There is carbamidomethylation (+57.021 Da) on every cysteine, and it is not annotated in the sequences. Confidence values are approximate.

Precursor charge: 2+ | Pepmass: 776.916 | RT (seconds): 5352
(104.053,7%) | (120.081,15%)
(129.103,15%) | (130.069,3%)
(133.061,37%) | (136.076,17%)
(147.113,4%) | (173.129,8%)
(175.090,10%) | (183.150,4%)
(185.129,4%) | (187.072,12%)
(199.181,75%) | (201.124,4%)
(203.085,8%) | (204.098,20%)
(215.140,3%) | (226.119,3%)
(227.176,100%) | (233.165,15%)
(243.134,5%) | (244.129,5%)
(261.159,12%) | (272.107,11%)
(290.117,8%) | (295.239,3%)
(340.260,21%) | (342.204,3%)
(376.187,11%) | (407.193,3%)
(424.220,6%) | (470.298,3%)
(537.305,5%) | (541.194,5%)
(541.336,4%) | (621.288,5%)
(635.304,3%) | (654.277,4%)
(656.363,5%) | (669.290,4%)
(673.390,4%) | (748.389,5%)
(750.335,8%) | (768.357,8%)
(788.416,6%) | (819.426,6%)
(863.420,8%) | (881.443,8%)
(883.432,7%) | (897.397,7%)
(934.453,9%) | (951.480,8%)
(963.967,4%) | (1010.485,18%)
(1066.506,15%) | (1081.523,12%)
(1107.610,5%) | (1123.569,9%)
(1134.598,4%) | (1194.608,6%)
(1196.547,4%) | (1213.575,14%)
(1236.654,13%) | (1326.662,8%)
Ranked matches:
* LLLFDYDKVELAN (confidence 0.99)
Modifications: none
Share of listed intensity explained: 63%
Backbone bonds with an ion: 10 of 12
Protein: Ubiquitin-like modifier-activating enzyme 5 (UBA5, Q9GZZ9)
Location: 100-112
Organism: Homo sapiens
Order taken from the database: K8-V9
Labelled peaks: 227.176 = b2 | 199.181 = a2 | 133.061 = y1 | 340.260 = b3 | 204.098 = y2 | 136.076 = Y immonium | 1066.506 = y9 | 120.081 = F immonium | 1213.575 = y10 | 1236.654 = b10 | 187.072 = y2-NH3 | 376.187 = LFD internal | 934.453 = y8-NH3 | 1326.662 = y11 | 951.480 = y8 | 788.416 = y7 | 1107.610 = b9 | 244.129 = DK internal | 656.363 = y6-NH3 | 243.134 = EL internal | 541.194 = FDYD internal | 673.390 = y6 | 185.129 = LA internal | 1196.547 = y10-NH3 | 407.193 = YDK internal | 215.140 = EL-CO internal | 342.204 = VEL internal | 470.298 = KVEL internal
Likely co-fragmented peptide: MASIYSEEGNIEHAFILYNK/3 at m/z 777.05, with 147.113 = y1 | 203.085 = b2 | 261.159 = y2 | 290.117 = b3 | 424.220 = y3 | 537.305 = y4 | 1134.598 = y9

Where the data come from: The sample comes from Homo sapiens. Sample details: material: bladder tissue; method: LC-MS/MS, Q Exactive HF. The peptide ions were fragmented by HCD.